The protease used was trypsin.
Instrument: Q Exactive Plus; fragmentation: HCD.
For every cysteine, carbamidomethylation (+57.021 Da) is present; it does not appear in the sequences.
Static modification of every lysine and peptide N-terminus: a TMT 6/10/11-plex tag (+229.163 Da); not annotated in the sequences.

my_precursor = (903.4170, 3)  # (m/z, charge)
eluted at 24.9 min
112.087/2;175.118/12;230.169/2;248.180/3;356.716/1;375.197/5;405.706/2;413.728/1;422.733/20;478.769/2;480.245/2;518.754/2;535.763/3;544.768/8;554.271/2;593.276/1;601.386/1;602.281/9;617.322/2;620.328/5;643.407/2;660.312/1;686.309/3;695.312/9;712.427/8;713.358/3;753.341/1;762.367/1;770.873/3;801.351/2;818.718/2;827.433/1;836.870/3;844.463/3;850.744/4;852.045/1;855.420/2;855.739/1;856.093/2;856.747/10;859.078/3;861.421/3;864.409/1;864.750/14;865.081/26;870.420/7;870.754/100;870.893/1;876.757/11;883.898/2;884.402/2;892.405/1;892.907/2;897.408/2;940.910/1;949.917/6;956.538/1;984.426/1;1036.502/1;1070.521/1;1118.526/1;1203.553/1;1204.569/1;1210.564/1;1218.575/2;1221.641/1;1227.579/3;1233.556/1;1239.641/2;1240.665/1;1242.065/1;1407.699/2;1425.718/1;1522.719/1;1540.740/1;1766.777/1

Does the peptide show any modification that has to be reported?
Yes; phosphorylation on S5.

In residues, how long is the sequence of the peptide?
22 residues long.

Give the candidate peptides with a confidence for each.
#1 GSLRS[Phospho]PEAPDADDEDARLEAER	99%

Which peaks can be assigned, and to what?
imm. R-NH3 112.087
y_1 175.118
tag ion 230.169
b_5-H3PO4++ 356.716
y_3 375.197
b_5++ 405.706
y_7-H2O++ 413.728
y_7++ 422.733
y_8++ 480.245
b_7++ 518.754
y_9-H2O++ 535.763
y_9++ 544.768
b_8++ 554.271
y_10-H2O++ 593.276
y_10++ 602.281
y_5 617.322
b_4 643.407
b_10++ 660.312
y_12-H2O++ 686.309
y_12++ 695.312
b_5-H3PO4 712.427
b_12++ 753.341
y_14++ 801.351
y_7-NH3 827.433
y_15++ 836.870
y_7 844.463
parent-H3PO4+++ 870.754
b_15-H3PO4++ 883.898
b_15-H3PO4++ isotope 884.402
parent-H2O+++ 897.408
y_17-H2O++ 940.910
y_17++ 949.917
y_18-H3PO4++ 984.426
b_7 1036.502
y_9-H2O 1070.521
b_19-H3PO4++ 1118.526
y_10 1203.553
b_21-H3PO4++ 1218.575
b_10-H3PO4 1221.641
b_12-H3PO4 1407.699
b_13-H3PO4 1522.719

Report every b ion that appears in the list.
b4, b5, b7, b8, b10 and b12.